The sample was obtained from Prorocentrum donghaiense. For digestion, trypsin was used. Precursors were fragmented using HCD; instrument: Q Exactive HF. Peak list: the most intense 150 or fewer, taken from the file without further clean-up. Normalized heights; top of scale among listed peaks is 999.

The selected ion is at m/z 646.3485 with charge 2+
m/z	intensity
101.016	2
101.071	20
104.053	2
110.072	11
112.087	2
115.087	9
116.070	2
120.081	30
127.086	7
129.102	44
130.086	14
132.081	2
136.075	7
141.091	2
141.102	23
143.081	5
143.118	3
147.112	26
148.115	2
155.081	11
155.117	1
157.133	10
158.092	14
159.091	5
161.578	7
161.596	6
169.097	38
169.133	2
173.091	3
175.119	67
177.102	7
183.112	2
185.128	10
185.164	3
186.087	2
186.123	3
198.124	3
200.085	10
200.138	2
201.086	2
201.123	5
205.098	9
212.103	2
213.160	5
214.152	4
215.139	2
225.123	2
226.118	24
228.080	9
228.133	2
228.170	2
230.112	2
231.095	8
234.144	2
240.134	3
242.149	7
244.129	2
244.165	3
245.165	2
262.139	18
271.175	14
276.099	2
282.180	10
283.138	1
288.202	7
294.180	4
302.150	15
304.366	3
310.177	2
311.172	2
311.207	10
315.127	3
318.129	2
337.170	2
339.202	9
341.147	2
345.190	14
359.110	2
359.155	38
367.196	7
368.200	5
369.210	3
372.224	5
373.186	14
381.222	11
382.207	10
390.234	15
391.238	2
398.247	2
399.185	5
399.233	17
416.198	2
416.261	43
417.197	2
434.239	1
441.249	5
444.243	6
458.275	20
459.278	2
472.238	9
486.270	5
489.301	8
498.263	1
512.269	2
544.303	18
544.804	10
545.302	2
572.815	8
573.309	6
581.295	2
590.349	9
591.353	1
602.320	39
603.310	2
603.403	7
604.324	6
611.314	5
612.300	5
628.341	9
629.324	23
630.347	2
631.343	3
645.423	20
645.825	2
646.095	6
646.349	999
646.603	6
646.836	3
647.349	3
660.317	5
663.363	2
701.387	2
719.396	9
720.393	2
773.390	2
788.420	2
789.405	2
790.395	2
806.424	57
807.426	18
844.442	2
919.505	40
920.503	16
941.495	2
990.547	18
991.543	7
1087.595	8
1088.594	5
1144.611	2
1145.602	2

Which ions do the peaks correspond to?
120.081  immonium F
129.102  y(1)-H2O+
130.086  y(1)-NH3+
147.112  y(1)+
148.115  y(1)+ isotope
177.102  a(2)+
205.098  b(2)+
226.118  internal GPA
244.129  y(2)-H2O+
262.139  y(2)+
282.180  internal PAL
302.150  b(3)+
318.129  internal SET
339.202  internal GPAL
345.190  a(4)+
369.210  internal PALS
372.224  y(3)-H2O+
373.186  b(4)+
390.234  y(3)+
391.238  y(3)+ isotope
417.197  internal SETV
444.243  internal TVKD
458.275  a(5)+
459.278  a(5)+ isotope
486.270  b(5)+
489.301  y(4)+
544.303  y(10)++
544.804  y(10)++ isotope
545.302  y(10)++ 2nd isotope
572.815  y(11)++
573.309  b(6)+
590.349  y(5)+
591.353  y(5)+ isotope
646.349  prec++
701.387  y(6)-H2O+
719.396  y(6)+
788.420  y(7)-H2O+
789.405  y(7)-NH3+
806.424  y(7)+
807.426  y(7)+ isotope
919.505  y(8)+
920.503  y(8)+ isotope
990.547  y(9)+
991.543  y(9)+ isotope
1087.595  y(10)+
1088.594  y(10)+ isotope
1144.611  y(11)+

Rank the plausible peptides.
FGPALSETVKDK
Posterior probability: 99%

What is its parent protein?
Uncharacterized protein (PCOR1329_LOCUS15299, A0ABN9QY62, Prorocentrum cordatum), residues 158 to 169.

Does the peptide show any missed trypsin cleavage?
1: after K10.

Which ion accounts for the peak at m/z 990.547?
The ion observed at m/z 990.547 is y(9)+. It represents the last 9 residues (ALSETVKDK), charge 1+.